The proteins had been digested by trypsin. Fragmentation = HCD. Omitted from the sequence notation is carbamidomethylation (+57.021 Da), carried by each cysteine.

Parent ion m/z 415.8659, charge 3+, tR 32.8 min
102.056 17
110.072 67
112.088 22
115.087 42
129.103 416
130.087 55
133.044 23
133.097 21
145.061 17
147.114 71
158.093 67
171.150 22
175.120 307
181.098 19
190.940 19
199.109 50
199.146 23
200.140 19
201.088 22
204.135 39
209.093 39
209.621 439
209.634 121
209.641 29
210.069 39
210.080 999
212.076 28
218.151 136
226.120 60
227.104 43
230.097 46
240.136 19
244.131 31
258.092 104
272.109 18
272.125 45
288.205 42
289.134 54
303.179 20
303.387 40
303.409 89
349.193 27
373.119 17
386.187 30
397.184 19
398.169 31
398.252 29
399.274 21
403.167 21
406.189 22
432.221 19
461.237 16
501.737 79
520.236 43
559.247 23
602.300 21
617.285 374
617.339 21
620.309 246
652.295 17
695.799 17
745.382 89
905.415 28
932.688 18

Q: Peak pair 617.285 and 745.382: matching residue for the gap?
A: A gap of 128.097 fits lysine (K), residue mass 128.095.

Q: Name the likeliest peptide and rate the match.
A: KDPCKPNACR
Reliability: very high, 99%

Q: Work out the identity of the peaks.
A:
112.09: Imm-R-NH3
133.04: Imm-C(cam)
158.09: y1-NH3
175.12: y1
226.12: b2-H2O
227.10: b2-NH3
244.13: b2
373.12: int. DPC
386.19: int. PCK
406.19: y3
501.74: y8++
520.24: y4
559.25: y9++
617.29: y5
745.38: y6
905.42: y7